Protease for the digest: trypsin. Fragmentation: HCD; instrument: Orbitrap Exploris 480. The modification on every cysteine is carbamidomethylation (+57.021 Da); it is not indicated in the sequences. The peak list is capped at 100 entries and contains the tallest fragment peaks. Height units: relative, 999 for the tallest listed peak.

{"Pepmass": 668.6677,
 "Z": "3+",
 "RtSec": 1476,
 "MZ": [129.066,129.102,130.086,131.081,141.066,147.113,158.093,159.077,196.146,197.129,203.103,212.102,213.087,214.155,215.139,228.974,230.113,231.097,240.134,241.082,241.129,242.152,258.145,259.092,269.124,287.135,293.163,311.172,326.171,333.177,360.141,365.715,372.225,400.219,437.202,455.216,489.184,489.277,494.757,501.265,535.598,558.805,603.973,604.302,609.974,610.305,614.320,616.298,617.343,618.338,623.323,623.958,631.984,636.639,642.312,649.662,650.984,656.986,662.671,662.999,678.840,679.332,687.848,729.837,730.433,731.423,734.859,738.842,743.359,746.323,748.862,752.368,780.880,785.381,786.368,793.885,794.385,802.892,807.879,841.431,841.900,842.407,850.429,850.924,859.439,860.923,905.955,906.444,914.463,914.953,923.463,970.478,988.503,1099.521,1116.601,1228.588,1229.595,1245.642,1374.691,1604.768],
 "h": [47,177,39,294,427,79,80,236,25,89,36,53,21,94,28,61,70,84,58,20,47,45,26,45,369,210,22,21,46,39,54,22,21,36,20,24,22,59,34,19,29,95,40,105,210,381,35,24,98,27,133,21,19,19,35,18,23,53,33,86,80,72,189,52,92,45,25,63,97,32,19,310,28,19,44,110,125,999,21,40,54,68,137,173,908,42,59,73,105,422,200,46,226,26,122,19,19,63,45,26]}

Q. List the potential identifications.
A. GTQLTEEEKEELQRGEK 0.99

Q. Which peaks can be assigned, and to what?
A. 129.10 = y1-H2O, 130.09 = y1-NH3, 131.08 = a2, 141.07 = b2-H2O, 147.11 = y1, 159.08 = b2, 197.13 = internal LT-H2O, 203.10 = internal TE-CO, 212.10 = internal TQ-H2O, 213.09 = internal TE-H2O, 214.16 = internal QL-CO, 215.14 = internal LT, 230.11 = internal TQ, 231.10 = internal TE, 241.08 = internal EE-H2O, 242.15 = internal QL, 258.15 = y2-H2O, 259.09 = internal EE, 269.12 = b3-H2O, 287.14 = b3, 333.18 = y3, 360.14 = internal TEE, 365.72 = y6 2+, 372.23 = a4, 400.22 = b4, 489.18 = internal TEEE, 489.28 = y4, 494.76 = y8 2+, 501.27 = b5, 558.81 = y9 2+, 614.32 = y10-H2O 2+, 617.34 = y5, 623.32 = y10 2+, 649.66 = y16 3+, 662.67 = prec-H2O 3+, 663.00 = prec-NH3 3+, 678.84 = y11-H2O 2+, 679.33 = y11-NH3 2+, 687.85 = y11 2+, 743.36 = y12-H2O 2+, 752.37 = y12 2+, 793.89 = y13-H2O 2+, 794.39 = y13-NH3 2+, 802.89 = y13 2+, 850.43 = y14-H2O 2+, 850.92 = y14-NH3 2+, 859.44 = y14 2+, 914.46 = y15-H2O 2+, 914.95 = y15-NH3 2+, 923.46 = y15 2+, 988.50 = y8, 1116.60 = y9, 1245.64 = y10, 1374.69 = y11, 1604.77 = y13